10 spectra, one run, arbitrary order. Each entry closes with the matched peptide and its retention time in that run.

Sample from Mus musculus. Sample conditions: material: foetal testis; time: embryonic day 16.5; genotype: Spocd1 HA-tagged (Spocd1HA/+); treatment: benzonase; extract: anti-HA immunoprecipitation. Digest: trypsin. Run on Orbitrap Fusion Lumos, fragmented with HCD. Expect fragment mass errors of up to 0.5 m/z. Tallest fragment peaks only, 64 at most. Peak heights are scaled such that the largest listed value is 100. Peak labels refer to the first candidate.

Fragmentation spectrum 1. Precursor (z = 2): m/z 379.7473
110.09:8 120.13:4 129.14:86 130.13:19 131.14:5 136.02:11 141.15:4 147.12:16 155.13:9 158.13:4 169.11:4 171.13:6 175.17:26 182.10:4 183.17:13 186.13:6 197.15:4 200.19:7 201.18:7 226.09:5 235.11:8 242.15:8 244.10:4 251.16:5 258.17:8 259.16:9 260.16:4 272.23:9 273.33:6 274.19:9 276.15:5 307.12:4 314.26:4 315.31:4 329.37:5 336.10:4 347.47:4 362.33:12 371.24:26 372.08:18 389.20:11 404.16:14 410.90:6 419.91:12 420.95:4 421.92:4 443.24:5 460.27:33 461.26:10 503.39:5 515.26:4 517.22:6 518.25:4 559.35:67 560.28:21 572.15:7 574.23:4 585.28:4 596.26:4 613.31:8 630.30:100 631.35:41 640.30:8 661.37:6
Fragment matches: {"y1 +R": 175.17, "y2 +T": 276.15, "y3 +L": 389.20, "y4 +A": 460.27, "y5 +V": 559.35, "y6 +A": 630.30, "b2 +KA": 200.19, "y1-NH3": 158.13, "y2-H2O": 258.17, "y2-NH3": 259.16, "y4-NH3": 443.24, "y6-NH3": 613.31, "b2-H2O": 182.10, "b2-NH3": 183.17, "y4 iso1": 461.26, "y5 iso1": 560.28, "y6 iso1": 631.35}
Peptide: KAVALTR
Estimated confidence: 0.99
Retention time: 33.2 min

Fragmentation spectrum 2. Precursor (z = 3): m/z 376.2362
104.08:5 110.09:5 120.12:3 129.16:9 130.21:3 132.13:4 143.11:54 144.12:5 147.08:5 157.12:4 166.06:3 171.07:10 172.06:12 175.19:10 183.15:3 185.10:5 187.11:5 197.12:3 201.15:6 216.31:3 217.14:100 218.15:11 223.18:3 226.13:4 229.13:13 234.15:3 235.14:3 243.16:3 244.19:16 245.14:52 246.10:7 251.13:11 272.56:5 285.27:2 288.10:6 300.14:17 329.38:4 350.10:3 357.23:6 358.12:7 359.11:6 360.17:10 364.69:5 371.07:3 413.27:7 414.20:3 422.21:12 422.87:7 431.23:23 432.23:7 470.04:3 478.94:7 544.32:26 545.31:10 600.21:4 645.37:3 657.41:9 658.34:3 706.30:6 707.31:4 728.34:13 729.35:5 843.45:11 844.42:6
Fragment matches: {"y1 +R": 175.19, "y3 +GK": 360.17, "y4 +A": 431.23, "y5 +L": 544.32, "y6 +L": 657.41, "y6²⁺": 329.38, "y7 +A": 728.34, "y7²⁺": 364.69, "y8 +D": 843.45, "y8²⁺": 422.21, "y9²⁺ +L": 478.94, "b2 +AV": 171.07, "y1-H2O": 157.12, "a2": 143.11, "y4 iso1": 432.23, "y5 iso1": 545.31, "y6 iso1": 658.34, "y7 iso1": 729.35, "y8 iso1": 844.42}
Peptide: AVLDALLAGKR
Estimated confidence: 0.99
Retention time: 82.5 min

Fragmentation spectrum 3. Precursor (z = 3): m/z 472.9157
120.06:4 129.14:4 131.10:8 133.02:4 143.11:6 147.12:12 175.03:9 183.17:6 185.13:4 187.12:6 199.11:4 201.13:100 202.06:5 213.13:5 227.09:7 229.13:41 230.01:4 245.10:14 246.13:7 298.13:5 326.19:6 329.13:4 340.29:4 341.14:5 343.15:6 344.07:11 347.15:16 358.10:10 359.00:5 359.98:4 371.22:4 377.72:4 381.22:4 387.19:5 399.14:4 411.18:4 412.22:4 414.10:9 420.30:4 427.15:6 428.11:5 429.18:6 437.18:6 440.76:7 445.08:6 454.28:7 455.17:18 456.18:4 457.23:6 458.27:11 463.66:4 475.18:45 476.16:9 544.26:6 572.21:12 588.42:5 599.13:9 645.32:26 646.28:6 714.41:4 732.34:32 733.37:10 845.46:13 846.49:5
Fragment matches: {"y1 +R": 175.03, "y3 +TA": 347.15, "y4 +Q": 475.18, "y5 +I": 588.42, "y6 +G": 645.32, "y7 +S": 732.34, "y8 +L": 845.46, "b2 +DI": 229.13, "b3 +E": 358.10, "b5 +DV": 572.21, "b6²⁺ +L": 343.15, "y3-H2O": 329.13, "y4-H2O": 457.23, "y4-NH3": 458.27, "b4-H2O": 455.17, "a2": 201.13, "b4-H2O iso1": 456.18, "y4 iso1": 476.16, "y6 iso1": 646.28, "y7 iso1": 733.37, "y8 iso1": 846.49}
Peptide: DIEDVLSGIQTAR
Estimated confidence: 0.99
Retention time: 108.5 min

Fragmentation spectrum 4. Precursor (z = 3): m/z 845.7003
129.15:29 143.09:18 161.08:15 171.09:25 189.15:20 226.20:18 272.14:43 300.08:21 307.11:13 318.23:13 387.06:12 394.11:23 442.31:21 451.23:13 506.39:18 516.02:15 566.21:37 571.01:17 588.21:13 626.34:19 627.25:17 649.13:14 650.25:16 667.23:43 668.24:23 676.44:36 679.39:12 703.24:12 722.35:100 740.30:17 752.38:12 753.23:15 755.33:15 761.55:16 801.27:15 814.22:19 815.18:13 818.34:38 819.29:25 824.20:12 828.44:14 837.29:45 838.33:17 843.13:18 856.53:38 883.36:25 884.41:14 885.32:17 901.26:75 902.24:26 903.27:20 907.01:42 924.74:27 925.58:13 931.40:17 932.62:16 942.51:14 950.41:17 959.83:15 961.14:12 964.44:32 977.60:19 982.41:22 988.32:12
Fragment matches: {"y2 +C[+57.0215]K": 307.11, "y3 +S": 394.11, "y5 +GD": 566.21, "y6 +T": 667.23, "y7 +M[+15.9949]": 814.22, "y8 +S": 901.26, "y8²⁺": 451.23, "b3 +TSE": 318.23, "b12²⁺": 676.44, "b14²⁺ +LG": 761.55, "b15²⁺ +L": 818.34, "b3-H2O": 300.08, "b4-H2O": 387.06, "a2": 161.08, "y12²⁺ or y6-NH3": 650.25, "y6 iso1": 668.24, "y7 iso1": 815.18, "y8 iso1": 902.24}
Peptide: TSESEPKNFTDDLGLSM[+15.9949]TGDSC[+57.0215]K
Estimated confidence: 0.99
Retention time: 78.0 min

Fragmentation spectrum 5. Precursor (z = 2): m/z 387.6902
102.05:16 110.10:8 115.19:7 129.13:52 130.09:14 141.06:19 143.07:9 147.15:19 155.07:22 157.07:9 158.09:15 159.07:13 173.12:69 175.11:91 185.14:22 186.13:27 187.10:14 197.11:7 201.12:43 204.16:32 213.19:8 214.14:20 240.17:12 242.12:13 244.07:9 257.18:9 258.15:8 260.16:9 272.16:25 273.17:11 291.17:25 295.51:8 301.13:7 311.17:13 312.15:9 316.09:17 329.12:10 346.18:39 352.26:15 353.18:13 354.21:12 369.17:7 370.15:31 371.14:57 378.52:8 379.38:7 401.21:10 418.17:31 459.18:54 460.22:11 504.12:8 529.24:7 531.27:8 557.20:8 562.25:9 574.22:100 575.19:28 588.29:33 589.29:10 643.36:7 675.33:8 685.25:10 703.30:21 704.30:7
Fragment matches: {"y1 +R": 175.11, "y3 +GN": 346.18, "y4 +L": 459.18, "y5 +D": 574.22, "y6 +E": 703.30, "y6²⁺": 352.26, "b2 +AE": 201.12, "b3 +D": 316.09, "y1-H2O": 157.07, "y1-NH3": 158.09, "y2-NH3": 272.16, "y3-NH3": 329.12, "y5-NH3": 557.20, "a2": 173.12, "a4": 401.21, "y4 iso1": 460.22, "y5 iso1": 575.19, "y6 iso1": 704.30}
Peptide: AEDLGNR
Estimated confidence: 0.98
Retention time: 32.5 min

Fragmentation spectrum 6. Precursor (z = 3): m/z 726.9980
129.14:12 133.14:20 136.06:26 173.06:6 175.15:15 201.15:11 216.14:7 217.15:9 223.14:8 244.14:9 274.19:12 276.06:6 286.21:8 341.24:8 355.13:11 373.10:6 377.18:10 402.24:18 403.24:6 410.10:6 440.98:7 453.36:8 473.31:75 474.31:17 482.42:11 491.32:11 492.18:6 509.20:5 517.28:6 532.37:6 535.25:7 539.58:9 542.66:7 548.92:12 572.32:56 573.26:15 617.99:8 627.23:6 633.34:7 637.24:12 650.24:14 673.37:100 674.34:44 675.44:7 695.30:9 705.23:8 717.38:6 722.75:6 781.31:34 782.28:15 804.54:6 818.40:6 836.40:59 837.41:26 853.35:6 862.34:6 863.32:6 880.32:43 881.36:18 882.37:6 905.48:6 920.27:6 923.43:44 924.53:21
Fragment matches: {"y1 +R": 175.15, "y2 +V": 274.19, "y3 +Q": 402.24, "y4 +A": 473.31, "y5 +V": 572.32, "y6 +T": 673.37, "y7 +Y": 836.40, "y8 +S": 923.43, "b2 +NE": 244.14, "b4 +KY": 535.25, "b6 +DM": 781.31, "b7 +V": 880.32, "b8²⁺ +T": 491.32, "b9²⁺ +D": 548.92, "b13²⁺": 804.54, "y7-H2O": 818.40, "y8-H2O": 905.48, "b3-NH3": 355.13, "b4-H2O": 517.28, "b7-H2O": 862.34, "a2": 216.14, "b5 or y11²⁺": 650.24, "imm. Y": 136.06, "y3 iso1": 403.24, "y4 iso1": 474.31, "y5 iso1": 573.26, "y6 iso1": 674.34, "b6 iso1": 782.28, "y7 iso1": 837.41, "b7 iso1": 881.36, "y8 iso1": 924.53}
Peptide: NEKYDMVTDC[+57.0215]SYTVAQVR
Estimated confidence: 0.99
Retention time: 76.4 min

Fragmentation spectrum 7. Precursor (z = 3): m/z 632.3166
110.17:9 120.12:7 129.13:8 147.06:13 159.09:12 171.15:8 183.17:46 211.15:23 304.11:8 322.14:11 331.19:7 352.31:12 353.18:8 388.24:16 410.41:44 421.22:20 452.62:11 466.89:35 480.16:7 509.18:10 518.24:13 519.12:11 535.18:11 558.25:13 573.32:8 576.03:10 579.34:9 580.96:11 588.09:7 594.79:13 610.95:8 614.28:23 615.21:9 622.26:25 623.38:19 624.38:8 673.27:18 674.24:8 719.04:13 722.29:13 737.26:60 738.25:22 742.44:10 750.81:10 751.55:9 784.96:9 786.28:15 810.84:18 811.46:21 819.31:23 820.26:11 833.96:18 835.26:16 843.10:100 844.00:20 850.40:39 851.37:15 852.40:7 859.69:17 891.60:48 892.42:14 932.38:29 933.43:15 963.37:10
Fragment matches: {"y1 +K": 147.06, "y3 +PS": 331.19, "y4 +G": 388.24, "y5 +M[+15.9949]": 535.18, "y6 +S": 622.26, "y7 +D": 737.26, "y8 +L": 850.40, "y9 +L": 963.37, "y13²⁺": 750.81, "y15²⁺ +PS": 843.10, "y16²⁺ +P": 891.60, "b2 +LP": 211.15, "b8": 932.38, "b8²⁺": 466.89, "y1-H2O": 129.13, "y5-NH3": 518.24, "a2": 183.17, "imm. H": 110.17, "imm. W": 159.09, "y7 iso1": 738.25, "y8 iso1": 851.37, "b8 iso1": 933.43}
Peptide: LPPSHVWDLLDSM[+15.9949]GPSK
Estimated confidence: 0.99
Retention time: 97.7 min

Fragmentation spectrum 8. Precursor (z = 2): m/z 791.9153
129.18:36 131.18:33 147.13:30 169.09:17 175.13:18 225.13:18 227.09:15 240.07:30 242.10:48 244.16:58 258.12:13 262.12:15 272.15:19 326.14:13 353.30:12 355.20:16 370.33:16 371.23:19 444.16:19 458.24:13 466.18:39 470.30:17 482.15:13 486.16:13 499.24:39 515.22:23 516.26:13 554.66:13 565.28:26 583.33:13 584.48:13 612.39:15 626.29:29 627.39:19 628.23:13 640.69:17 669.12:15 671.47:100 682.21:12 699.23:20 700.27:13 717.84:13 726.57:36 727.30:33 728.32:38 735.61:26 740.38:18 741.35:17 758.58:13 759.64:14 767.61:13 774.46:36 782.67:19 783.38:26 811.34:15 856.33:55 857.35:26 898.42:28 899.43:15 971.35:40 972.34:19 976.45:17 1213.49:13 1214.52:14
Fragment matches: {"y1 +R": 175.13, "y2 +S": 262.12, "y4 +GF": 466.18, "y5 +V": 565.28, "y6 +Y": 728.32, "y7 +Q": 856.33, "y8 +D": 971.35, "y8²⁺": 486.16, "y10 +EI": 1213.49, "y11²⁺ +K": 671.47, "y12²⁺ +Q": 735.61, "b2 +IQ": 242.10, "b3 +K": 370.33, "b4 +E": 499.24, "b5 +I": 612.39, "b6 +D": 727.30, "b2-NH3": 225.13, "b4-NH3": 482.15, "y7 iso1": 857.35, "y8 iso1": 972.34}
Peptide: IQKEIDQYVGFSR
Estimated confidence: 0.99
Retention time: 74.1 min

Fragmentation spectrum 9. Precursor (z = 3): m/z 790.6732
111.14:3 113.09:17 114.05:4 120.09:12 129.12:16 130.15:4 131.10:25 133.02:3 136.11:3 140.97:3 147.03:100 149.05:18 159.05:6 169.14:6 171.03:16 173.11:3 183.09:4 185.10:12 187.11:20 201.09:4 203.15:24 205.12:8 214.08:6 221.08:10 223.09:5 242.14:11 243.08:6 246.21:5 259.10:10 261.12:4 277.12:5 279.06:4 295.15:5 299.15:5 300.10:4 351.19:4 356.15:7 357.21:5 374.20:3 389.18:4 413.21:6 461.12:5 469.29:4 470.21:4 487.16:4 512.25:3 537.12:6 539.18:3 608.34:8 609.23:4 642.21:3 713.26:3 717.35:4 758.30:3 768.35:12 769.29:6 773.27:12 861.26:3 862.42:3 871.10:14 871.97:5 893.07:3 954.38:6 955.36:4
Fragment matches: {"y1 +K": 147.03, "y2 +V": 246.21, "y3 +Q": 374.20, "y5 +FS": 608.34, "y6 +C[+57.0215]": 768.35, "y7 +W": 954.38, "y12²⁺": 758.30, "y15²⁺ +PAG": 871.10, "b2 +[+42.0106]-AG": 171.03, "b3 +A": 242.14, "b4 +G": 299.15, "b5 +G": 356.15, "b6 +G": 413.21, "y1-H2O": 129.12, "a3": 214.08, "imm. F": 120.09, "imm. W": 159.05, "y5 iso1": 609.23, "y6 iso1": 769.29}
Peptide: [+42.0106]-AGAGGGGC[+57.0215]PAGGNDFQWC[+57.0215]FSQVK
Estimated confidence: 0.99
Retention time: 113.6 min

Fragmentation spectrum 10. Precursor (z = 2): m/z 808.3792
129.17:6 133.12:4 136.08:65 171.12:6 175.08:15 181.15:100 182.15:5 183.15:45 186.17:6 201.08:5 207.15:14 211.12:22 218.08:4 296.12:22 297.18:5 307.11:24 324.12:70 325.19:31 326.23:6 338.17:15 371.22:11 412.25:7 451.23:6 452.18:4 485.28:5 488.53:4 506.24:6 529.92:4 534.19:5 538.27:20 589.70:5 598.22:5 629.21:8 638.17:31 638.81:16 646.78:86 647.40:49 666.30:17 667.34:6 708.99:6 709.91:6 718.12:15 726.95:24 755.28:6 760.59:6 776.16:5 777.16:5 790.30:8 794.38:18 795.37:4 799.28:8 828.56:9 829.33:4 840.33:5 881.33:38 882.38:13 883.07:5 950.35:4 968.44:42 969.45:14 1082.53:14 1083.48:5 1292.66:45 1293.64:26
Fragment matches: {"y1 +R": 175.08, "y2 +Y": 338.17, "y3 +L": 451.23, "y4 +S": 538.27, "y5 +Q": 666.30, "y6 +Q": 794.38, "y7 +S": 881.33, "y8 +S": 968.44, "y9 +N": 1082.53, "y10²⁺ +L": 598.22, "y11 +P": 1292.66, "y11²⁺": 646.78, "y12²⁺ +C[+57.0215]": 726.95, "b2 +YC[+57.0215]": 324.12, "b4 +PL": 534.19, "b8": 950.35, "a2": 296.12, "a4": 506.24, "parent-H2O²⁺": 799.28, "y5 iso1": 667.34, "y6 iso1": 795.37, "y7 iso1": 882.38, "y8 iso1": 969.45, "y9 iso1": 1083.48, "y11 iso1": 1293.64}
Peptide: YC[+57.0215]PLNSSQQSLYR
Estimated confidence: 0.99
Retention time: 72.1 min